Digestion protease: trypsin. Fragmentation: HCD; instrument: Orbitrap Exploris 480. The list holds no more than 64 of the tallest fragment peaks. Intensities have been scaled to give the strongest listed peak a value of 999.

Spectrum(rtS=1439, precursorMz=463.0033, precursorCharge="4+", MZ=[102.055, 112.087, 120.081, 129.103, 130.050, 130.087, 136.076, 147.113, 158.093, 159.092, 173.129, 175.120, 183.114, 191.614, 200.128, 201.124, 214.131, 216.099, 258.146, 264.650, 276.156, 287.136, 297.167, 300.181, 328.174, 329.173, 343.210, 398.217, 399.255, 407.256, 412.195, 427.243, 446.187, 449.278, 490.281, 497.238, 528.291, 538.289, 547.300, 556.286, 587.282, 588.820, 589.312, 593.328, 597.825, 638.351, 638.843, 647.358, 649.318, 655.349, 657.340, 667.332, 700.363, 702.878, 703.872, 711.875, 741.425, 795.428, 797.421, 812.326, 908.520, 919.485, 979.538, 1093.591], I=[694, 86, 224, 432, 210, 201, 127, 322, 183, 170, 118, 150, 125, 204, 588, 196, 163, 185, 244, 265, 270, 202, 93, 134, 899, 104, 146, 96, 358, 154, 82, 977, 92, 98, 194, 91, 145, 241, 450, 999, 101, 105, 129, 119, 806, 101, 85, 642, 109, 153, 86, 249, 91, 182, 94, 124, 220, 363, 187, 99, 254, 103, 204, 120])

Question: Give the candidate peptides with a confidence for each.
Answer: GRNVEVTNALKEYVEK [very high]

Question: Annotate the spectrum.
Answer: 102.055 imm E, 112.087 imm R-17, 129.103 y1-18, 130.087 y1-17, 136.076 imm Y, 147.113 y1, 173.129 int VT-28, 183.114 int VT-18, 201.124 int VT, 214.131 b2, 216.099 int TN, 258.146 y2-18, 276.156 y2, 287.136 int TNA, 300.181 a3, 328.174 b3, 398.217 y6^2, 427.243 b4, 490.281 y8^2, 528.291 a5, 538.289 y4, 547.300 y9^2, 556.286 b5, 588.820 y10-18^2, 589.312 y10-17^2, 597.825 y10^2, 638.351 y11-18^2, 638.843 y11-17^2, 647.358 y11^2, 649.318 y5-18, 655.349 b6, 667.332 y5, 702.878 y12-18^2, 711.875 y12^2, 795.428 y6, 908.520 y7, 1093.591 y9
Probable second peptide in the scan: RIHWPLEDPAR (3+), giving 175.120 y1, 343.210 y3, 407.256 b3, 587.282 y5, 700.363 y6, 797.421 y7